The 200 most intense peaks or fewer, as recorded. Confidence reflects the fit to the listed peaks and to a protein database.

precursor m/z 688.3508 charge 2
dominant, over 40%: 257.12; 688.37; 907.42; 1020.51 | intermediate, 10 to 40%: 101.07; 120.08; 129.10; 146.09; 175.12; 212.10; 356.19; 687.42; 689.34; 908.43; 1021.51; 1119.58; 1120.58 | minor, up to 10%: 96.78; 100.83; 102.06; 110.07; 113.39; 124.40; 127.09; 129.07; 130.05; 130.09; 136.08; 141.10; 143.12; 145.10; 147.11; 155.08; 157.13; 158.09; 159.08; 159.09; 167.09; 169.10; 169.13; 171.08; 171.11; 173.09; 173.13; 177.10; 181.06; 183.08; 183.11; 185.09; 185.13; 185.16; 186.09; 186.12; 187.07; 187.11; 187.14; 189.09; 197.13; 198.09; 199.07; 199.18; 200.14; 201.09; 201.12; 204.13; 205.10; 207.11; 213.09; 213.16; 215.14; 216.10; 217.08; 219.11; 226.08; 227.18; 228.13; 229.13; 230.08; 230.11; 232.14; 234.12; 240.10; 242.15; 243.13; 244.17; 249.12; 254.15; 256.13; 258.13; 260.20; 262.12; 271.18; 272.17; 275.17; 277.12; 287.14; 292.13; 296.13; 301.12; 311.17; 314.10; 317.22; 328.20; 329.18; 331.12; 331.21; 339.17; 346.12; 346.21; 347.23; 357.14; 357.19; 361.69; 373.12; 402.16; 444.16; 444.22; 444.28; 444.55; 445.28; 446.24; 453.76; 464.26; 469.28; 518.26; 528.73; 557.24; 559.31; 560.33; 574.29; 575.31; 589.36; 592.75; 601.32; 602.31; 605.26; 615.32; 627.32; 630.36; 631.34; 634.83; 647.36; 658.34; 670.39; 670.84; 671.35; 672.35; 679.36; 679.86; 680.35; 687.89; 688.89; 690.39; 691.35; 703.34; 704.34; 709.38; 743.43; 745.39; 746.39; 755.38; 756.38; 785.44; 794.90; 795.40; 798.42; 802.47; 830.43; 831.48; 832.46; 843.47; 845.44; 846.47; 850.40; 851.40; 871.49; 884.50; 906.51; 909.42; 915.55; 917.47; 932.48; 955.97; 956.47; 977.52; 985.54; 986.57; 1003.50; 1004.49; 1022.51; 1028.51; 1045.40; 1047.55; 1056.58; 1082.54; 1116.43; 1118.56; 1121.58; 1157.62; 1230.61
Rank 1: (+57.02)-AQVLGFEQDVGR
Confidence: 0.85
Alternative assignments: none found
Molecular formula: C59H94N18O20
Theoretical neutral mass: 1374.6892 Da
Precursor mass error: -1.5 ppm
Share of listed intensity explained: 43%
Cleavages seen: 11 of 11
Neutral mass: 1374.687 Da
Order not shown by the fragments: none
Labelled peaks:
a1 101.07
Imm-E 102.06
Imm-F 120.08
b1 129.07
int(LG-CO) 143.12
y1-NH3 158.09
int(LG) 171.11
y1 175.12
int(GF-CO) 177.10
int(VL-CO) 185.16
int(QV-CO) 200.14
int(GF) 205.10
int(VL) 213.16
int(QV) 228.13
a2 229.13
y2 232.14
b2-NH3 240.10
int(FE-CO) 249.12
b2 257.12
b2 isotope 258.13
int(FE) 277.12
a3 328.20
y3 331.21
b3-NH3 339.17
b3 356.19
b3 isotope 357.19
y4 446.24
b4 469.28
y5 574.29
y6 703.34
y6 isotope 704.34
y7 850.40
y7 isotope 851.40
y8 907.42
y8 isotope 908.43
y9 1020.51
y9 isotope 1021.51
y9 2nd isotope 1022.51
y10 1119.58
y10 isotope 1120.58
y10 2nd isotope 1121.58
y11-NH3 1230.61

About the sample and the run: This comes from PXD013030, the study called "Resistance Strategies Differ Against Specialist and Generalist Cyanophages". The sample: organism: Synechococcus; treatment: cyanophage infection. The peptides result from digestion with trypsin. Instrument: Q Exactive; fragmentation: HCD.